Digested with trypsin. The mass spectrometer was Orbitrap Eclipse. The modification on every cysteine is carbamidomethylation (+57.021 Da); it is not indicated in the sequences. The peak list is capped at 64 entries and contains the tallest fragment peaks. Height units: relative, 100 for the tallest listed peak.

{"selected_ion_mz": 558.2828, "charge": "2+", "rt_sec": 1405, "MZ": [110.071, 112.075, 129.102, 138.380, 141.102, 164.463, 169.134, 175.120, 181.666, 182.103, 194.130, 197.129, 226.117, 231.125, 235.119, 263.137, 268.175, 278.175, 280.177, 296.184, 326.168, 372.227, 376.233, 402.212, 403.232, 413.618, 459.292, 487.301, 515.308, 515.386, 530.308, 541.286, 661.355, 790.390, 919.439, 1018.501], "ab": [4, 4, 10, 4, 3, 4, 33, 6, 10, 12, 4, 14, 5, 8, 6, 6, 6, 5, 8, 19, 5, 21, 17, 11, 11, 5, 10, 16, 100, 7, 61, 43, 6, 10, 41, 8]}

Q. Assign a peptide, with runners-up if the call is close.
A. PVEETSTPQK
Conf.: 99%

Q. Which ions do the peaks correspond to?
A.
129.10 → y1-H2O
169.13 → a2
197.13 → b2
326.17 → b3
372.23 → y3
661.36 → y6
790.39 → y7
919.44 → y8
1018.50 → y9

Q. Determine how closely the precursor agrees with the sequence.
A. Since the calculated m/z is 558.2826, the error works out to +0.4 ppm.

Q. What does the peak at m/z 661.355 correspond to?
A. m/z 661.355 = y6; the last 6 residues (TSTPQK), charge 1+.

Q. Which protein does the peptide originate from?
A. UPF0167 protein Rv2295 (Rv2295, P9WFL7), residues 2 to 11.